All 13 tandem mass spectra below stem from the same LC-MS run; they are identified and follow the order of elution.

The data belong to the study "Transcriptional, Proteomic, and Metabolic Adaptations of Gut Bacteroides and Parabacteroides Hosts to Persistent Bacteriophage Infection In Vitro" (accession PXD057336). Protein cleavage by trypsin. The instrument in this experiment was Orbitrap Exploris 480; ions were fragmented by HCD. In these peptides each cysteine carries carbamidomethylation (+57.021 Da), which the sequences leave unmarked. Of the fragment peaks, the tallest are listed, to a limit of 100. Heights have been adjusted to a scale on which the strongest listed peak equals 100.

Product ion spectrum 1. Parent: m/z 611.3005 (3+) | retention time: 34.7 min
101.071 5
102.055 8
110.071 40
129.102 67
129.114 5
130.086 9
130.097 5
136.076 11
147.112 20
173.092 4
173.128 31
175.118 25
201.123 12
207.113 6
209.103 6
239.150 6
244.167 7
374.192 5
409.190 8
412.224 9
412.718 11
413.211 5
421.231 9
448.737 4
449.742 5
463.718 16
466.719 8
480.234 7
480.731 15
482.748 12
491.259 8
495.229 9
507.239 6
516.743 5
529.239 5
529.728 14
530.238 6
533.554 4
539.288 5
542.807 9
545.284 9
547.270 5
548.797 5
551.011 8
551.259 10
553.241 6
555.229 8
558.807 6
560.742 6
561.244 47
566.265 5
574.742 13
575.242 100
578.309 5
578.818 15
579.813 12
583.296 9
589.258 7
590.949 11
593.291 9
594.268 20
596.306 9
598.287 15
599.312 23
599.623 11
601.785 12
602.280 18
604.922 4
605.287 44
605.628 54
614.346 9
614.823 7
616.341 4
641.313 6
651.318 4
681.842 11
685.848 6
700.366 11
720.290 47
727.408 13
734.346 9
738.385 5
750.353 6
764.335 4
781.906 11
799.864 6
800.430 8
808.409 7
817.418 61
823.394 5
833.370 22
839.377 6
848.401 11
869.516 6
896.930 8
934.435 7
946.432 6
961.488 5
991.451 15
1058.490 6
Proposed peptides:
1. VRDLDKNGTIDSNNDR 90%
PTMs: none | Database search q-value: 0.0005 | Order taken from the database: V1-D5, D11-D15
Matched peaks: 129.114 imm. R, 175.118 y1, 239.150 b2-NH3, 412.224 b7-H2O++, 412.718 b7-NH3++, 421.231 b7++, 449.742 b8++, 491.259 b9-H2O++, 553.241 y10++, 599.312 b5, 605.287 precursor-H2O+++, 605.628 precursor-NH3+++, 720.290 y6, 727.408 b6, 833.370 y7, 934.435 y8, 991.451 y9

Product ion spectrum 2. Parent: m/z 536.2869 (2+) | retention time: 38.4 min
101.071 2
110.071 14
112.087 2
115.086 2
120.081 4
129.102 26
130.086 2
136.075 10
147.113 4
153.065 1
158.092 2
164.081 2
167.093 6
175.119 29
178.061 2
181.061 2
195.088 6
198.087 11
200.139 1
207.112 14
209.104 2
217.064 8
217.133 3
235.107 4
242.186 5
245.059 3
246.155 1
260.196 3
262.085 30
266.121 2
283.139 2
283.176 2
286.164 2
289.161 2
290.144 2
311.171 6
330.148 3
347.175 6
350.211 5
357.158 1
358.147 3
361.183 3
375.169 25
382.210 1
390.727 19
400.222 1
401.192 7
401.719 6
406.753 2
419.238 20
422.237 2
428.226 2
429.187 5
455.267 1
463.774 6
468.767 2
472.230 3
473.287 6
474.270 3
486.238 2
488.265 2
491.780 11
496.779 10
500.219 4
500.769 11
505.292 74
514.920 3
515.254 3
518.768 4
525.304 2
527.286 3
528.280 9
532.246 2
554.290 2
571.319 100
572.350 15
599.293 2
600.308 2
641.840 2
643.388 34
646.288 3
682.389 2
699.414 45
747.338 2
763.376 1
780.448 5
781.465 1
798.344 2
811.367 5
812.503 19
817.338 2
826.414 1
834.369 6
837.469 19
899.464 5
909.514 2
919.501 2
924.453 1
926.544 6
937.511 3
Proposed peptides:
1. AYGHAVNLAR 99%
PTMs: none | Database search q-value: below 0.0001 | Order taken from the database: N7-L8
Matched peaks: 110.071 imm. H, 112.087 imm. R-NH3, 136.075 imm. Y, 158.092 y1-NH3, 175.119 y1, 207.112 a2, 235.107 b2, 246.155 y2, 358.147 internal-YGH, 382.210 y7-NH3++, 390.727 y7++, 401.192 a4, 419.238 y8++, 429.187 b4, 472.230 a5, 473.287 y4, 500.219 b5, 500.769 y9++, 527.286 precursor-H2O++, 572.350 y5, 599.293 b6, 643.388 y6, 780.448 y7, 826.414 b8, 837.469 y8
Another precursor seems to contribute: GDKVQPFSTNNENR (3+), giving 289.161 y2, 528.280 b5, 532.246 y4, 646.288 y5, 747.338 y6, 834.369 y7

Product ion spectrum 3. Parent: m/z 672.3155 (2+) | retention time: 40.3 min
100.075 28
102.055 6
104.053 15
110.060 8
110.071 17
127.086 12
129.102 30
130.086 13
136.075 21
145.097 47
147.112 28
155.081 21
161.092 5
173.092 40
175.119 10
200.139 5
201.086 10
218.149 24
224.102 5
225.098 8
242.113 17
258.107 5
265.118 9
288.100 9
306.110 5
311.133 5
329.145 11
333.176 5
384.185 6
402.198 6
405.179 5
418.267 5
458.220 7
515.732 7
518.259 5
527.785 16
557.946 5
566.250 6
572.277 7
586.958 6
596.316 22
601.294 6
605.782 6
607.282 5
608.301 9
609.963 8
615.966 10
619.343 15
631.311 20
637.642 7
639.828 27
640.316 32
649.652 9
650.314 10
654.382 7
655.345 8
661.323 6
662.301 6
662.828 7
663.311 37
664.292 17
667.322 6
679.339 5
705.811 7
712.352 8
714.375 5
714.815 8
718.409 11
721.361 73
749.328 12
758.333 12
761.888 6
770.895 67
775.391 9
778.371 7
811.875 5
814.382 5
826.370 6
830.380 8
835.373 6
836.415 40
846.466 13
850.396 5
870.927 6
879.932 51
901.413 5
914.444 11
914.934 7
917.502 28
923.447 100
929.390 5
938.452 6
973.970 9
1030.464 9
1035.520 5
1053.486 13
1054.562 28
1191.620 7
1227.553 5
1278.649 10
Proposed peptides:
1. EAIDHLM[+15.9949]ANGEK 99%
PTMs: oxidation on M7 | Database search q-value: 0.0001 | Order taken from the database: E1-A2, A8-N9, G10-E11
Matched peaks: 102.055 a1, 104.053 imm. M, 110.071 imm. H, 129.102 y1-H2O, 130.086 y1-NH3, 147.112 y1, 173.092 a2, 201.086 b2, 333.176 y3, 458.220 y8++, 515.732 y9++, 518.259 y5, 566.250 b5, 572.277 y10++, 601.294 y6-CH4SO, 640.316 precursor-CH4SO++, 661.323 b6-H2O, 663.311 precursor-H2O++, 679.339 b6, 714.375 y7-CH4SO, 778.371 y7, 826.370 b7, 1030.464 y9

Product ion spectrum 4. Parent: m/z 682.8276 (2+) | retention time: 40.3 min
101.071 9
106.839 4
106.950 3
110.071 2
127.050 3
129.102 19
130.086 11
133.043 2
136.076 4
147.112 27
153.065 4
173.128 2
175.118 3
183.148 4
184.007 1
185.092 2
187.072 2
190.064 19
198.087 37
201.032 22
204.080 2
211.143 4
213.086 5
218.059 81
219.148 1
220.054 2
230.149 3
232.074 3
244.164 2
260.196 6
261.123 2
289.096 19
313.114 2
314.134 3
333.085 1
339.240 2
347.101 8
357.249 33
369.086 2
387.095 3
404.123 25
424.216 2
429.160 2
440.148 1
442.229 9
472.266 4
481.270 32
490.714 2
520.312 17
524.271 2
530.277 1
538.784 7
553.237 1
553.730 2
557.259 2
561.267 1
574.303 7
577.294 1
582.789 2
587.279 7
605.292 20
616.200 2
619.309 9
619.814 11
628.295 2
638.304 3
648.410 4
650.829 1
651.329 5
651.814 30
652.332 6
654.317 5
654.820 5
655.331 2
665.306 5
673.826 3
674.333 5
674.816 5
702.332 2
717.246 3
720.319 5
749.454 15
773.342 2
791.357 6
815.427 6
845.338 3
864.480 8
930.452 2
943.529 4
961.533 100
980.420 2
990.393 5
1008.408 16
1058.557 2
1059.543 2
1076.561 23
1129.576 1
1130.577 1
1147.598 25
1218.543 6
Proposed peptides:
1. GCADPDTKYPLK 99%
PTMs: only the fixed ones | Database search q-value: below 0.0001 | Order taken from the database: none
Matched peaks: 129.102 y1-H2O, 130.086 y1-NH3, 133.043 imm. C(cam), 136.076 imm. Y, 147.112 y1, 183.148 internal-PL-CO, 185.092 internal-DP-CO, 187.072 internal-AD, 190.064 a2, 204.080 internal-CA-CO, 211.143 internal-PL, 213.086 internal-DP, 218.059 b2, 230.149 internal-TK, 232.074 internal-CA, 260.196 y2, 261.123 internal-YP, 289.096 b3, 314.134 internal-PDT, 339.240 y3-H2O, 347.101 internal-CAD, 357.249 y3, 404.123 b4, 429.160 internal-DPDT, 442.229 internal-PDTK, 472.266 y8-H2O++, 481.270 y8++, 520.312 y4, 538.784 y9++, 553.237 b10++, 574.303 y10++, 605.292 internal-PDTKY, 616.200 b6, 648.410 y5, 654.317 y11++, 654.820 y11++ isotope, 673.826 precursor-H2O++, 717.246 b7, 749.454 y6, 845.338 b8, 864.480 y7, 943.529 y8-H2O, 961.533 y8, 990.393 b9-H2O, 1008.408 b9, 1058.557 y9-H2O, 1059.543 y9-NH3, 1076.561 y9, 1130.577 y10-NH3, 1147.598 y10, 1218.543 b11

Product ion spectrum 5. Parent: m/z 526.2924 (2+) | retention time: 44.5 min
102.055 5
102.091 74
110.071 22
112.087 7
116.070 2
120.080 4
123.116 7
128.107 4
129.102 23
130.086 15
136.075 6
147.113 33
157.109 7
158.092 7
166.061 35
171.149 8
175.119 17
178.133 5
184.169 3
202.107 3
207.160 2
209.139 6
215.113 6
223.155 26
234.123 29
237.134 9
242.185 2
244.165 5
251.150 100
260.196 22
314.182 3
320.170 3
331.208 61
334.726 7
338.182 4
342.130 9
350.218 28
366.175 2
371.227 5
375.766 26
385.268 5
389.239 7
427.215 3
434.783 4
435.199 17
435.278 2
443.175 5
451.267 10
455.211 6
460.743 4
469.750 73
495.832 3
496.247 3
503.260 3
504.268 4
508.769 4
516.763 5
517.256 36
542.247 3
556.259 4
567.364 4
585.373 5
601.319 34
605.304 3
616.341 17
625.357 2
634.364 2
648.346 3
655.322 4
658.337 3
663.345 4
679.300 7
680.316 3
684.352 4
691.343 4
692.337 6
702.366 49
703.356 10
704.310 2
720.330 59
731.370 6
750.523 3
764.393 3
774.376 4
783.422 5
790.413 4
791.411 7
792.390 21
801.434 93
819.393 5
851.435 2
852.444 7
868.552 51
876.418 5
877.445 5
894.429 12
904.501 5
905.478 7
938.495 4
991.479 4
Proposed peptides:
1. LHVTPDEIK 99%
PTMs: none | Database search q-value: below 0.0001 | Order taken from the database: none
Matched peaks: 102.055 imm. E, 110.071 imm. H, 129.102 y1-H2O, 130.086 y1-NH3, 147.113 y1, 209.139 internal-HV-CO, 223.155 a2, 237.134 internal-HV, 242.185 y2-H2O, 251.150 b2, 260.196 y2, 338.182 internal-HVT, 342.130 internal-PDE, 350.218 b3, 371.227 y3-H2O, 389.239 y3, 443.175 internal-TPDE, 451.267 b4, 455.211 internal-PDEI, 460.743 y8-H2O++, 469.750 y8++, 504.268 y4, 601.319 y5, 663.345 b6, 684.352 y6-H2O, 702.366 y6, 764.393 a7, 774.376 b7-H2O, 783.422 y7-H2O, 792.390 b7, 801.434 y7, 905.478 b8, 938.495 y8
Another precursor seems to contribute: RYDLGDVGR (2+), giving 175.119 y1, 320.170 b2, 331.208 y3, 435.199 b3, 503.260 y5, 605.304 b5, 616.341 y6, 720.330 b6, 731.370 y7, 819.393 b7, 876.418 b8, 894.429 y8

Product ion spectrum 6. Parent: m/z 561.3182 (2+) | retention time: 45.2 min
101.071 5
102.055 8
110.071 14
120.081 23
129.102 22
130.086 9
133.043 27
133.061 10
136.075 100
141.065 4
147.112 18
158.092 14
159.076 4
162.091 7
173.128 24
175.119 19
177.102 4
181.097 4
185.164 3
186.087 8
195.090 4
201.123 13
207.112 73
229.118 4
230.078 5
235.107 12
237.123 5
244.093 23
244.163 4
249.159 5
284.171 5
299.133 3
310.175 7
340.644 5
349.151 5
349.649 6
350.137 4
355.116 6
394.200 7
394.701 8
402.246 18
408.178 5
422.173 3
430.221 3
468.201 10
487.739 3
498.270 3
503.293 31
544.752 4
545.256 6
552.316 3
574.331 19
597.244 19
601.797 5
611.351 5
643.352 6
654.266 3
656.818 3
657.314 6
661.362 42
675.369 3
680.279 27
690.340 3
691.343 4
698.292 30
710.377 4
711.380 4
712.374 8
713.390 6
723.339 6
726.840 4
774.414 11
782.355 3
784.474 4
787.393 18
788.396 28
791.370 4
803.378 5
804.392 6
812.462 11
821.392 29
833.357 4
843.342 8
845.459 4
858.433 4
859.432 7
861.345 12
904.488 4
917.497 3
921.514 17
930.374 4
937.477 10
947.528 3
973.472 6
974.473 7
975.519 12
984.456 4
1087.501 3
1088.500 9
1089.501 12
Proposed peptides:
1. TVNLREVYK 98%
PTMs: none | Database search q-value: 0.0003 | Order taken from the database: T1-V2, N3-E6
Matched peaks: 102.055 imm. E, 129.102 y1-H2O, 130.086 y1-NH3, 136.075 imm. Y, 147.112 y1, 173.128 a2, 201.123 b2, 310.175 y2, 552.316 precursor-H2O++, 713.390 b6, 812.462 b7, 904.488 y7-NH3, 921.514 y7, 947.528 a8, 975.519 b8
Another precursor seems to contribute: NAYYIDVHK (2+), giving 186.087 b2, 284.171 y2, 349.151 b3, 611.351 y5, 774.414 y6, 937.477 y7

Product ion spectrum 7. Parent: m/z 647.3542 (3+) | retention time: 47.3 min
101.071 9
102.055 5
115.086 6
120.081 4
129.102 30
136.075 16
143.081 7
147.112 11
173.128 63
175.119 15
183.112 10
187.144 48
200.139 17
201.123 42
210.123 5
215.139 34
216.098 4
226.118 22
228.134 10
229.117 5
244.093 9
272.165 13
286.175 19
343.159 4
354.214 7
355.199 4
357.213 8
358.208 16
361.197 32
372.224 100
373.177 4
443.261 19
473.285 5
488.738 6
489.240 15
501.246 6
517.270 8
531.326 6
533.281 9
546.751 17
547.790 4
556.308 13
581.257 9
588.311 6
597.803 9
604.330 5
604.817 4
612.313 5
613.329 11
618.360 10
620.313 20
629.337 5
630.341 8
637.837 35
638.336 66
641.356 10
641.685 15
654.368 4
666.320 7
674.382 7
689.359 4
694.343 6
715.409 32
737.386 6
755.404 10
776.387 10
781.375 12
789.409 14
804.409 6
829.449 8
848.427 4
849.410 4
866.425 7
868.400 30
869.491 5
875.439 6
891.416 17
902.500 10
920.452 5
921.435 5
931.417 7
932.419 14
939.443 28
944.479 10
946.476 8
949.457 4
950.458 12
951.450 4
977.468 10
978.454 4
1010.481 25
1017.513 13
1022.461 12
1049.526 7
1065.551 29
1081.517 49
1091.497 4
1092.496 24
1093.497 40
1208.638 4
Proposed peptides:
1. EVIRQELKDNPSAVSVR 99%
PTMs: none | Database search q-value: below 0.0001 | Order taken from the database: E1-V2, I3-E6, L7-K8, A13-V16
Matched peaks: 101.071 imm. Q, 102.055 a1, 175.119 y1, 201.123 a2, 229.117 b2, 358.208 y7++, 443.261 y4-NH3, 531.326 y5, 547.790 b9-NH3++, 556.308 b9++, 604.330 b10-H2O++, 604.817 b10-NH3++, 613.329 b10++, 618.360 y6, 641.356 precursor-H2O+++, 641.685 precursor-NH3+++, 715.409 y7, 737.386 b6-H2O, 755.404 b6, 829.449 y8, 944.479 y9
Another precursor seems to contribute: TLAAASSLGM[+15.9949]TEK (2+), giving 147.112 y1, 215.139 b2, 286.175 b3, 357.213 b4, 581.257 y5, 694.343 y6, 781.375 y7, 939.443 y9, 1010.481 y10, 1081.517 y11

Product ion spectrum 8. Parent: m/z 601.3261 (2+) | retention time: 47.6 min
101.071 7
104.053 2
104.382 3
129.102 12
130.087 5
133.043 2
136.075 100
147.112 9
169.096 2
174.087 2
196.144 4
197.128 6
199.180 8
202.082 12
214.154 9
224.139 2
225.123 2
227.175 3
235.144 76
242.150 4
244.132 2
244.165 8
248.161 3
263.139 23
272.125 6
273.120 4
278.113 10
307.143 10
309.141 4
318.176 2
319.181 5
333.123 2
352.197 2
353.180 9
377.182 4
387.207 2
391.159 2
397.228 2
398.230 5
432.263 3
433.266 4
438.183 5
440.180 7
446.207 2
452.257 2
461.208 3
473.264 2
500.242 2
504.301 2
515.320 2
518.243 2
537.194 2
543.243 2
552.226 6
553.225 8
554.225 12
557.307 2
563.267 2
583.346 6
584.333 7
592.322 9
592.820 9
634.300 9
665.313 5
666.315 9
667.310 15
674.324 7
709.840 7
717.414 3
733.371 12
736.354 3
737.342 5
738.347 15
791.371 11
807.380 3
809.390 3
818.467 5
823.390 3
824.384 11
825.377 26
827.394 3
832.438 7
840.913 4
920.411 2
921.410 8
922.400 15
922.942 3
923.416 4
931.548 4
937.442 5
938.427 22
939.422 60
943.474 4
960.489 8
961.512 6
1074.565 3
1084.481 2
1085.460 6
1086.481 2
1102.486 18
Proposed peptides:
1. QIQVVAEDATK 90%
PTMs: none | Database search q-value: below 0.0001 | Order taken from the database: Q1-I2, E7-A9
Matched peaks: 101.071 a1, 129.102 y1-H2O, 130.087 y1-NH3, 147.112 y1, 214.154 a2, 224.139 b2-H2O, 225.123 b2-NH3, 242.150 b2, 248.161 y2, 309.141 y6-NH3++, 352.197 b3-H2O, 353.180 b3-NH3, 563.267 y5, 592.322 precursor-H2O++, 592.820 precursor-H2O++ isotope, 634.300 y6, 733.371 y7, 832.438 y8, 943.474 y9-NH3, 960.489 y9
Another precursor seems to contribute: VYNSALNMCK (2+), giving 263.139 b2, 307.143 y2, 377.182 b3, 438.183 y3, 552.226 y4, 665.313 y5

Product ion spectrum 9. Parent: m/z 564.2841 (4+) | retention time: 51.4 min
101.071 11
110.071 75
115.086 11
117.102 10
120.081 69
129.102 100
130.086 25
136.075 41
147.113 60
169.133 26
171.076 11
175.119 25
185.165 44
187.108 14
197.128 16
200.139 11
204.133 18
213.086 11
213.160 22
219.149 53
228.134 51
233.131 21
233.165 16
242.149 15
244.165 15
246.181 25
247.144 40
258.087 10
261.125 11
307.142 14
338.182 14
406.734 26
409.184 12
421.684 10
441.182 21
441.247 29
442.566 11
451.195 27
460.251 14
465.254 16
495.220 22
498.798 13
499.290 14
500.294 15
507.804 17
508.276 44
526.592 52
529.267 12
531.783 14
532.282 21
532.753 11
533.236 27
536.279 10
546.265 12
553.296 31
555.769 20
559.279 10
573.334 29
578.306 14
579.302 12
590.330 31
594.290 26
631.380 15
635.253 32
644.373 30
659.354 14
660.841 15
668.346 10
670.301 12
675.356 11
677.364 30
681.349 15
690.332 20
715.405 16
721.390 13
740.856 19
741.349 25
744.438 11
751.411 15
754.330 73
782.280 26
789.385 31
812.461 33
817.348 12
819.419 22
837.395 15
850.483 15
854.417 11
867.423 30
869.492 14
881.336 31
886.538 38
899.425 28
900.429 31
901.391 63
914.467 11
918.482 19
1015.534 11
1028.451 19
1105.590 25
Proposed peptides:
1. KVGFSASPCNTPDYVKQEVK 90%
PTMs: only the fixed ones | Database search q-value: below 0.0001 | Order taken from the database: K1-A6, N10-T11, P12-V15, K16-E18
Matched peaks: 101.071 imm. Q, 120.081 imm. F, 129.102 y1-H2O, 130.086 y1-NH3, 136.075 imm. Y, 147.113 y1, 246.181 y2, 526.592 y13+++, 553.296 y9++, 590.330 b6, 631.380 y5, 659.354 b7-H2O, 660.841 y11++, 677.364 b7, 740.856 y12++, 754.330 b14-NH3++, 789.385 y13++, 867.423 b16-H2O++, 1105.590 y9

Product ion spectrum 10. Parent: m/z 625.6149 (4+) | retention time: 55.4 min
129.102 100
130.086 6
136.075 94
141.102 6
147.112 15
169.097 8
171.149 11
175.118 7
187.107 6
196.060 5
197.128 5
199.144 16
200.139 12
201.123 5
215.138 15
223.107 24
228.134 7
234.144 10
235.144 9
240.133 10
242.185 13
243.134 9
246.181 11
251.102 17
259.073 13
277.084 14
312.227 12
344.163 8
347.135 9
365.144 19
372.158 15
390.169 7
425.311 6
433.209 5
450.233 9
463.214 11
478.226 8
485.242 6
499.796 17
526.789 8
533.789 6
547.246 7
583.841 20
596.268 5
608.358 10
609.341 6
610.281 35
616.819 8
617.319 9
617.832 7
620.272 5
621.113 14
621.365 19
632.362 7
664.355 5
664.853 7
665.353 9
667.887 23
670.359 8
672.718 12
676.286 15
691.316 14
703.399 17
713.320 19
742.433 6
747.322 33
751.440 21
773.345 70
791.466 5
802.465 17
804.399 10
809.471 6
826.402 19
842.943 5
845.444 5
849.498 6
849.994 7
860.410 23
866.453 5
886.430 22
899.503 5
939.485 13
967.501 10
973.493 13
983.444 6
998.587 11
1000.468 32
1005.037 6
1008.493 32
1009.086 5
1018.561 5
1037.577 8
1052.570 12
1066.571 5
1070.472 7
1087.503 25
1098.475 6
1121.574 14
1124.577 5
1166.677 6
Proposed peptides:
1. EILKPEVVEKPAPAPVVAKEEVK 99%
PTMs: none | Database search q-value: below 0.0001 | Order taken from the database: E1-I2, L3-K4, P5-V7, V8-E9, P11-A12, P13-A14, P15-V16, K19-E21
Matched peaks: 129.102 y1-H2O, 130.086 y1-NH3, 147.112 y1, 215.138 a2, 234.144 b4-NH3++, 240.133 internal-APA, 243.134 b2, 246.181 y2, 499.796 y9++, 583.841 y11++, 621.113 precursor-H2O++++, 621.365 precursor-NH3++++, 632.362 y5, 667.887 y13++, 672.718 y19+++, 703.399 y6, 742.433 b14-H2O++, 751.440 b14++, 791.466 b7-H2O, 802.465 y7, 809.471 b7, 849.498 b16++, 849.994 b16++ isotope, 998.587 y9, 1037.577 b9, 1166.677 y11
Another precursor seems to contribute: YSNLYFNDSK (2+), giving 251.102 b2, 365.144 b3, 463.214 y4, 478.226 b4, 610.281 y5, 773.345 y6, 886.430 y7, 1000.468 y8, 1087.503 y9

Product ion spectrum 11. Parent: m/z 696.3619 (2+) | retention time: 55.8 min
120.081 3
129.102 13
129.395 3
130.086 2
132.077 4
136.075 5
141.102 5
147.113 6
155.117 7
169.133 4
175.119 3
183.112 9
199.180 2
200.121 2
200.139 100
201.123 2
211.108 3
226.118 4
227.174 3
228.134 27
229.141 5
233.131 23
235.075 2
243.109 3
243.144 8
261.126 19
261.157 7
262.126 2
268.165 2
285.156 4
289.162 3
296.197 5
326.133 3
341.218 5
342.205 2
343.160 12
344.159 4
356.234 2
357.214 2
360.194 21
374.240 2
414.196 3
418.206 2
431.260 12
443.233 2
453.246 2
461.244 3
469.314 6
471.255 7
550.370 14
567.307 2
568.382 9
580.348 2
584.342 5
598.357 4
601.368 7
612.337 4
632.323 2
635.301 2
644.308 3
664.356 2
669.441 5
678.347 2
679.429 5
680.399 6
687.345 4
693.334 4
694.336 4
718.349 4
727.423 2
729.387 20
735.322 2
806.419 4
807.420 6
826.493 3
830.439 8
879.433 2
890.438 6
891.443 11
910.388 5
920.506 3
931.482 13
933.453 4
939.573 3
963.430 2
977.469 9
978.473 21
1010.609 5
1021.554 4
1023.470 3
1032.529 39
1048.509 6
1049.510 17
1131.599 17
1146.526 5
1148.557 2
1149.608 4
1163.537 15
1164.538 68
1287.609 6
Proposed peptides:
1. M[+15.9949]LVTTTPTIEGGR 99%
PTMs: oxidation on M1 | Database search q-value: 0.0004 | Order taken from the database: M1-L2, P7-I9
Matched peaks: 175.119 y1, 233.131 a2, 261.126 b2, 289.162 y3, 296.197 b3-CH4SO, 360.194 b3, 418.206 y4, 443.233 b4-H2O, 461.244 b4, 729.387 y7, 830.439 y8, 931.482 y9, 1032.529 y10, 1131.599 y11
Another precursor seems to contribute: NIDASCEGLGLNK (2+), giving 147.113 y1, 228.134 b2, 261.157 y2, 343.160 b3, 374.240 y3, 414.196 b4, 431.260 y4, 601.368 y6, 890.438 y8, 977.469 y9, 1048.509 y10, 1163.537 y11

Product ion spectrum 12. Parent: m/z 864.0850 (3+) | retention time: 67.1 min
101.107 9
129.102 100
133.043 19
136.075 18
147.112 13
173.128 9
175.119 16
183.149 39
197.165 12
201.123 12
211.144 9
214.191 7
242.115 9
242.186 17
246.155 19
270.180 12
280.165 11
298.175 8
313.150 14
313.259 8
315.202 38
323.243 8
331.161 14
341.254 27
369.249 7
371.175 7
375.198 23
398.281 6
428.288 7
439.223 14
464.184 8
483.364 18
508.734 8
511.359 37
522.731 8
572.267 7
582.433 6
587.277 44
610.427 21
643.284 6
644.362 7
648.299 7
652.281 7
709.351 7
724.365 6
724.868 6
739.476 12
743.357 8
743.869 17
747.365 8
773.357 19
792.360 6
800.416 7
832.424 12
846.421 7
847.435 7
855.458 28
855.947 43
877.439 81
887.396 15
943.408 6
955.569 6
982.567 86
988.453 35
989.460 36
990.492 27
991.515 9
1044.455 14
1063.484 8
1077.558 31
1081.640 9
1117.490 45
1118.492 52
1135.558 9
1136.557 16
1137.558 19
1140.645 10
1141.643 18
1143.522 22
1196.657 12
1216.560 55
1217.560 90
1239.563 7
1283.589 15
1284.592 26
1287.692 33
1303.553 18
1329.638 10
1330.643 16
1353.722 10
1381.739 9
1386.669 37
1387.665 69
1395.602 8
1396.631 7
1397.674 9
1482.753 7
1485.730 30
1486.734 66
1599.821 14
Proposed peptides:
1. VTPM[+15.9949]HGGQGYVCPISLPAYQAAEK 90%
PTMs: oxidation on M4 | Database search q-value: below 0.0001 | Order taken from the database: V1-T2, M4-Y10, P13-I14, S15-L16, P17-A18, Y19-E23
Matched peaks: 101.107 imm. K, 129.102 y1-H2O, 133.043 imm. C(cam), 136.075 imm. Y, 147.112 y1, 173.128 a2, 201.123 b2, 270.180 a3, 280.165 b3-H2O, 298.175 b3, 439.223 y8++, 522.731 b10++, 572.267 b11++, 652.281 b12++, 709.351 y6, 724.365 y13++, 724.868 y13++ isotope, 846.421 y15-H2O++, 877.439 y8, 1044.455 b10, 1077.558 y10, 1143.522 b11, 1239.563 b12-CH4SO, 1287.692 y12, 1303.553 b12
Another precursor seems to contribute: KIVGIVETNWPDEAR (2+), giving 175.119 y1, 242.186 b2, 246.155 y2, 341.254 b3, 375.198 y3, 511.359 b5, 587.277 y5, 610.427 b6, 773.357 y6, 887.396 y7, 988.453 y8, 1117.490 y9, 1140.645 b10, 1216.560 y10, 1329.638 y11, 1386.669 y12, 1485.730 y13

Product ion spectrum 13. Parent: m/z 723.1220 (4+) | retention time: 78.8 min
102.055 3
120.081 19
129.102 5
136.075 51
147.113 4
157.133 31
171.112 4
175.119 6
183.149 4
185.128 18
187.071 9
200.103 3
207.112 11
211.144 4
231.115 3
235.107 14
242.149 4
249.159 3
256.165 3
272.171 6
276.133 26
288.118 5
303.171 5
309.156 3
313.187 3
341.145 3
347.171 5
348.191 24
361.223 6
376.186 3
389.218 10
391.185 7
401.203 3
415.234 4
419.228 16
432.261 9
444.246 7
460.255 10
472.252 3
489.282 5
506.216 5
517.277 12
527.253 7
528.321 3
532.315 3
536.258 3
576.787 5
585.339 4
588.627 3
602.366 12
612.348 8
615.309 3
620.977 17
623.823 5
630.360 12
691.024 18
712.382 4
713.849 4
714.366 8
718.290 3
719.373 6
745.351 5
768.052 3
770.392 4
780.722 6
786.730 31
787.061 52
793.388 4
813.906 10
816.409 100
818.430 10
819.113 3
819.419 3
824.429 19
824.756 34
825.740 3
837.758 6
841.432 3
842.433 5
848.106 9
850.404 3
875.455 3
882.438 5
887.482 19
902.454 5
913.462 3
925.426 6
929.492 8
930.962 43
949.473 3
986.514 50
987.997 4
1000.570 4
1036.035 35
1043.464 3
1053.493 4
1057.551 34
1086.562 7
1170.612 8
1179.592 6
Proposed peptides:
1. ALYALGETPLPHSIINRPVEPDDSER 99%
PTMs: none | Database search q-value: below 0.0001 | Order taken from the database: A1-L2, G6-E7, P9-L10, I15-R17, P18-D22, D23-E25
Matched peaks: 102.055 imm. E, 136.075 imm. Y, 157.133 a2, 175.119 y1, 185.128 b2, 242.149 internal-ALG, 288.118 internal-GET, 348.191 b3, 401.203 internal-LGET, 419.228 b4, 506.216 y4, 532.315 b5, 588.627 y15+++, 620.977 y16+++, 691.024 y18+++, 713.849 y12++, 770.392 y13++, 786.730 y21+++, 787.061 y21+++ isotope, 813.906 y14++, 819.419 b8, 824.429 y22+++, 824.756 y22+++ isotope, 848.106 y23+++, 882.438 y15++, 902.454 y24+++, 930.962 y16++, 1036.035 y18++, 1043.464 y9, 1086.562 y19++, 1179.592 y21++
Another precursor seems to contribute: GAFLAGLPGGEESIK (2+), giving 147.113 y1, 276.133 b3, 389.218 b4, 460.255 b5, 517.277 b6, 630.360 b7, 816.409 y8, 929.492 y9, 986.514 y10, 1057.551 y11